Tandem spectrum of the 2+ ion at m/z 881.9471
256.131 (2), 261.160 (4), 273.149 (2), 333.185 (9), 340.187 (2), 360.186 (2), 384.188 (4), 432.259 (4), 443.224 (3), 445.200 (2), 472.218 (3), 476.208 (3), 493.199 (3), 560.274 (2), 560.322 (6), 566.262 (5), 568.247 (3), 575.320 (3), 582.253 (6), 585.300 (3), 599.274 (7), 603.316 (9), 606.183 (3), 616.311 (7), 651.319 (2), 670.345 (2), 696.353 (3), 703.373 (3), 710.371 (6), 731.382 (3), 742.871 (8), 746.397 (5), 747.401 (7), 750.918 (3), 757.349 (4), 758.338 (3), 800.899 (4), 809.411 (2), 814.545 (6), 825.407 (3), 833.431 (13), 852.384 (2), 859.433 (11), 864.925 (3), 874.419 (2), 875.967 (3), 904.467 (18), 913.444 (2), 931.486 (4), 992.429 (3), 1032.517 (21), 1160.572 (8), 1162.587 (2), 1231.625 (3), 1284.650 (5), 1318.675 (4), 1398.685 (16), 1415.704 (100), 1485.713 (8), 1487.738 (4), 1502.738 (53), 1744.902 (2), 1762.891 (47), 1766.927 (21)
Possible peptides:
1. FLSPSAQQASWQVSAR (99%)
Formula: C78H119N23O24; Calculated mass: 1761.8798 Da; Mass error: -0.1 ppm; Explained intensity: 72%; Bond coverage: 11 of 15; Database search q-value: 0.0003; Measured neutral mass: 1761.880 Da; Cleavage: one end was not made by the enzyme; Residues the ladder does not order: F1-L2, P4-S5, S14-R16
Marked peaks: internal-PSA 256.13 | b2 261.16 | y3 333.19 | internal-PSAQ 384.19 | y4 432.26 | y5 560.32 | a6 575.32 | b6-18 585.30 | b6 603.32 | y11^2 616.31 | y12-17^2 651.32 | b7 731.38 | y14-18^2 742.87 | y6 746.40 | y7 833.43 | b8 859.43 | y8 904.47 | b9-17 913.44 | y9 1032.52 | y10 1160.57 | y11 1231.63 | y13-17 1398.69 | y13 1415.70 | y14-17 1485.71 | y14 1502.74 | p 1762.89

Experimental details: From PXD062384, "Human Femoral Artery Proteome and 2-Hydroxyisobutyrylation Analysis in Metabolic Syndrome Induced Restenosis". The biological material was derived from Homo sapiens. Digestion of the proteins employed trypsin. Recorded on timsTOF Pro. These are deconvoluted peaks, so an ion of higher charge, the precursor included, can appear at its 1+ m/z.